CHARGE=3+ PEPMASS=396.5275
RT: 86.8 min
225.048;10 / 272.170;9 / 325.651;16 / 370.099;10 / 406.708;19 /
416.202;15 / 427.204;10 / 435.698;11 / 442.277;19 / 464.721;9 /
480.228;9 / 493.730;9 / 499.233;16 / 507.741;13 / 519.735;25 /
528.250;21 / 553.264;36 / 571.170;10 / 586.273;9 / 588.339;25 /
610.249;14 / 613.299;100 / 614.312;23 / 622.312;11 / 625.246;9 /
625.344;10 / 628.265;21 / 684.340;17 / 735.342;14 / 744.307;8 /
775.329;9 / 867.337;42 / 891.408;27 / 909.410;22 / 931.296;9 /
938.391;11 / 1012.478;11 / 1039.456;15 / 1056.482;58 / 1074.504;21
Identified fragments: no ion series assigned
Ranking: unknown
Measured neutral mass: 1186.561 Da

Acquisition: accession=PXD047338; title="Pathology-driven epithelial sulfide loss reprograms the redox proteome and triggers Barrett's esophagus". The sample originates from Homo sapiens. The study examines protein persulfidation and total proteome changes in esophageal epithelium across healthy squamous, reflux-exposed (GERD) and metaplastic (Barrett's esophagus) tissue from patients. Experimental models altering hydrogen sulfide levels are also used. Conditions of this sample: material: esophageal biopsy. Protein digestion was performed with trypsin. These spectra were measured on timsTOF Pro 2.